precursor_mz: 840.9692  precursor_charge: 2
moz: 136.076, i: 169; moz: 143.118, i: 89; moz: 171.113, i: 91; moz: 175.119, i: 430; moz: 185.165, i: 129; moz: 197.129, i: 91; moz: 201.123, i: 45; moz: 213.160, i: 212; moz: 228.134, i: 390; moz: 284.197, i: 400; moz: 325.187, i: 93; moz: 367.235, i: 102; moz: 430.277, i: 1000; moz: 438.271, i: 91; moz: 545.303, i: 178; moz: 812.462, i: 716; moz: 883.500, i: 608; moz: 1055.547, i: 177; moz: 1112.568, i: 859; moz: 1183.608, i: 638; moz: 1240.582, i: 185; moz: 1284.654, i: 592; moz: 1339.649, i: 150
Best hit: IGILTAGGDAPGLN[Deamidated]AAIR
P(correct): 99%
Formula: C73H125N21O24
Explained intensity: 78%
Bond coverage: 11 of 17
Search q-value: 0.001
Fragment assignments:
143.118  a_2
171.113  b_2
175.119  y_1
284.197  b_3
430.277  y_4
545.303  y_5
812.462  y_8
883.500  y_9
1055.547  y_11
1112.568  y_12
1183.608  y_13
1284.654  y_14

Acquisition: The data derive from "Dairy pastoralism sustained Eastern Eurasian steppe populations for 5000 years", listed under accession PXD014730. Conditions of this sample: organism: Homo sapiens (ancient); material: dental calculus; extract: demineralized, SP3 protein extraction. Peptides were generated by digestion with trypsin. MS used: Q Exactive.